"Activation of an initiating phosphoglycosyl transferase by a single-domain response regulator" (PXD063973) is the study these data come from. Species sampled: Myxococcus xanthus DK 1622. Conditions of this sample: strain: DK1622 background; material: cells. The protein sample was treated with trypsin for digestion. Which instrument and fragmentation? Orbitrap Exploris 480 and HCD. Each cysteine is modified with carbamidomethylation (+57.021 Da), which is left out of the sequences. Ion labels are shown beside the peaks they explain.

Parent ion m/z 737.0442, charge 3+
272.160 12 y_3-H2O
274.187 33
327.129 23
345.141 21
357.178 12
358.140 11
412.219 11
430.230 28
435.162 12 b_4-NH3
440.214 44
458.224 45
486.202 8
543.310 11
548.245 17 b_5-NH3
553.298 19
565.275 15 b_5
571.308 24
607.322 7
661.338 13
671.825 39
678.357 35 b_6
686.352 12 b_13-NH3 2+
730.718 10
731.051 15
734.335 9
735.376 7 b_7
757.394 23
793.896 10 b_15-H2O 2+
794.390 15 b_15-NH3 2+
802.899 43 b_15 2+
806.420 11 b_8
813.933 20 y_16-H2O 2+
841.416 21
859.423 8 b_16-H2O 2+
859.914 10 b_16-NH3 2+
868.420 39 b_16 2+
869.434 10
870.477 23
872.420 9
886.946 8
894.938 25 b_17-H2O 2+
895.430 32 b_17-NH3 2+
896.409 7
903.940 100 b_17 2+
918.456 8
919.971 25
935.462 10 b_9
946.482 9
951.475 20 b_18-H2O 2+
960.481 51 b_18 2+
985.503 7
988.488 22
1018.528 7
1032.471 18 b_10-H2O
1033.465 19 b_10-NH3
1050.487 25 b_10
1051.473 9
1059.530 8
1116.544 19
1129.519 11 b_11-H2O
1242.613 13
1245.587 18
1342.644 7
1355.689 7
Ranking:
* QHDALLGAEDPKLSEMALLAS, secure, 99%
PTMs: none
Intensity explained: 47%
Backbone bonds with an ion: 10 of 20
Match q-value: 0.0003
Measured neutral mass: 2208.111 Da
Cleavage: one end was not made by the enzyme
Order not shown by the fragments: Q1-L5, P11-E15, L19-S21